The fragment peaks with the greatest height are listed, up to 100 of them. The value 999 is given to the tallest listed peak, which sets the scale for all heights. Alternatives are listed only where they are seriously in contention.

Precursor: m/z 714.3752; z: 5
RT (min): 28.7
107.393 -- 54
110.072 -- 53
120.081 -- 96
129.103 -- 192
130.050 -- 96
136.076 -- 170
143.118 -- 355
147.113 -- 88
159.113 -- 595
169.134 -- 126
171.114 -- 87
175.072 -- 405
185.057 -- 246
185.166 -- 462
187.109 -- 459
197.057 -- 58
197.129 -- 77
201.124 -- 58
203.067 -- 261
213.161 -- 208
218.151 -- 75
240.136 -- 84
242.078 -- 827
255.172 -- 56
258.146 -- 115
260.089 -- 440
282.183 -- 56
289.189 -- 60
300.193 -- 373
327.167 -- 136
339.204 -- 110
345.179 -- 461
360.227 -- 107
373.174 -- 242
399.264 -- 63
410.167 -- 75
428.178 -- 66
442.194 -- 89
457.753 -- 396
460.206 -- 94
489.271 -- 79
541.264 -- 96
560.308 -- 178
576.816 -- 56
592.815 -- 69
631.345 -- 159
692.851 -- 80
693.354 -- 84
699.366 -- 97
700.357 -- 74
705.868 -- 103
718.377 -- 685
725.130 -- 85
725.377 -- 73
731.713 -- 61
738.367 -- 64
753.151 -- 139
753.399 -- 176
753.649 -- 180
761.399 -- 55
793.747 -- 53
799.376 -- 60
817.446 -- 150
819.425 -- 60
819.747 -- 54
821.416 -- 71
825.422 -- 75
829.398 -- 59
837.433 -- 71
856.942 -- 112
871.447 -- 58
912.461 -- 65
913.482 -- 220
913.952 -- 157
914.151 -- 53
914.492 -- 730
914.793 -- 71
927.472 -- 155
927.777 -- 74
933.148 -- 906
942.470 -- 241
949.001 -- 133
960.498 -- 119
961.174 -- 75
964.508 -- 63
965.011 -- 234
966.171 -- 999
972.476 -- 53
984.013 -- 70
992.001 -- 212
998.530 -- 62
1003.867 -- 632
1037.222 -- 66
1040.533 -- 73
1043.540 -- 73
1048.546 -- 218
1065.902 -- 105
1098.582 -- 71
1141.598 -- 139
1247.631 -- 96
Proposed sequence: DSGISVIVGQRPGGANYALAKEHGFEPVSAAEAAAK (0.99)
Monoisotopic mass: 3566.8118 Da
Error: +7.8 ppm
Explained intensity: 75%
Bond coverage: 28 of 35
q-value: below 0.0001
Residues the ladder does not order: D1-S2, P12-A15, N16-Y17, K21-E22, G24-F25
Fragment annotation:
* 110.072 = imm(H)
* 120.081 = imm(F)
* 129.103 = y1-H2O
* 136.076 = imm(Y)
* 143.118 = int GI-CO
* 147.113 = y1
* 159.113 = int SV-CO
* 169.134 = int PV-CO
* 171.114 = int GI
* 175.072 = a2
* 185.057 = b2-H2O
* 185.166 = int VI-CO
* 187.109 = int SV
* 197.129 = int PV
* 201.124 = y2-NH3
* 203.067 = b2
* 213.161 = int VI
* 218.151 = y2
* 240.136 = int KE-H2O
* 242.078 = b3-H2O
* 258.146 = int KE
* 260.089 = b3
* 282.183 = int ISV-H2O
* 289.189 = y3
* 300.193 = int ISV
* 345.179 = a4
* 360.227 = y4
* 373.174 = b4
* 399.264 = int SVIV
* 442.194 = b5-H2O
* 457.753 = y10 2+
* 460.206 = b5
* 489.271 = y5
* 541.264 = b6-H2O
* 560.308 = y6
* 631.345 = y7
* 692.851 = y14 2+
* 693.354 = y14 2+ iso1
* 700.357 = y8-H2O
* 718.377 = y8
* 725.377 = y21 3+
* 817.446 = y9
* 819.425 = y25 3+
* 821.416 = y16 2+
* 856.942 = y17 2+
* 871.447 = y26 3+
* 913.482 = y18 2+
* 914.151 = y27 3+
* 914.492 = y10
* 933.148 = y28 3+
* 949.001 = y19 2+
* 966.171 = y29 3+
* 1003.867 = y30 3+
* 1043.540 = y11
* 1065.902 = y32 3+
* 1247.631 = y13

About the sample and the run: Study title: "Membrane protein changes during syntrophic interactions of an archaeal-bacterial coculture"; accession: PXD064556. Organisms in this study: Nitratidesulfovibrio vulgaris str. Hildenborough and Methanococcus maripaludis S2. The sample: material: whole cells; medium: CCMA medium, anaerobic, 37 °C; time: stationary phase. Proteolysis was carried out with trypsin. The instrument in this experiment was Orbitrap Exploris 480; ions were fragmented by HCD.